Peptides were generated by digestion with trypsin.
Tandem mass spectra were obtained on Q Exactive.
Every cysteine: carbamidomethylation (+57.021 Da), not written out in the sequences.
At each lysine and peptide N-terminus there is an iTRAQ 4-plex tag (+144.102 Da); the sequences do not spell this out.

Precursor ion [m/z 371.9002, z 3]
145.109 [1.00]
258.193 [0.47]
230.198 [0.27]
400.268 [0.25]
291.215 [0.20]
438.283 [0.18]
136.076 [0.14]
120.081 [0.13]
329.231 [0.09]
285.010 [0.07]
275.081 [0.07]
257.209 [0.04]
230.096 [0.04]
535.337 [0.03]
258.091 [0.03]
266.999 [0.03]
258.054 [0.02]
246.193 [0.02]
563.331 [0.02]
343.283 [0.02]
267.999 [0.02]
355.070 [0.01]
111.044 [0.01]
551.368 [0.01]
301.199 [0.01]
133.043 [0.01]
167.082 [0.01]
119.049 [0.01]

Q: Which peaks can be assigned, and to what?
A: y1 at 291.215, y2 at 438.283, y3 at 551.368, b1 at 258.193, b2 at 329.231, b3 at 400.268, b4 at 563.331, a1 at 230.198, a4 at 535.337, immonium F at 120.081, immonium Y at 136.076, whole tag at 145.109

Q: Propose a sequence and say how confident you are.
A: IAAYLFK, very strong

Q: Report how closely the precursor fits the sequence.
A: Computed m/z 371.9019, giving -4.5 ppm error.